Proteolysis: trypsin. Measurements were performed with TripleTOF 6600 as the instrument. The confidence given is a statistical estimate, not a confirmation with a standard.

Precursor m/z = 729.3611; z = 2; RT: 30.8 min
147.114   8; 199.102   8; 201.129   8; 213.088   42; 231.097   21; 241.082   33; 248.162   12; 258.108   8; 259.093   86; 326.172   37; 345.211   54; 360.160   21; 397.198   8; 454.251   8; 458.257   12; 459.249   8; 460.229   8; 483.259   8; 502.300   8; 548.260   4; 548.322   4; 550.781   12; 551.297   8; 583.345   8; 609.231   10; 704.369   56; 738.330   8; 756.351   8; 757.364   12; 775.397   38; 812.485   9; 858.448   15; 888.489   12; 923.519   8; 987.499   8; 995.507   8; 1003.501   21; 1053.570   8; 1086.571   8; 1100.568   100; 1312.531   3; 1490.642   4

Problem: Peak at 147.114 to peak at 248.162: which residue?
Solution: Observed difference: 101.048. Matching residue: threonine (T). Residue mass: 101.048.

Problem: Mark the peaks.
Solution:
- y1, 147.114
- y2, 248.162
- y3, 345.211
- y6, 704.369
- y7, 775.397
- y8, 888.489
- y9, 1003.501
- y10, 1100.568
- y10^2, 550.781
- b2, 259.093
- b2-H2O, 241.082
- a2, 231.097
- int PD, 213.088
- int EVP, 326.172
- int PFD, 360.160

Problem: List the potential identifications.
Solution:
1) EEVPDIAPFDPTK (99%)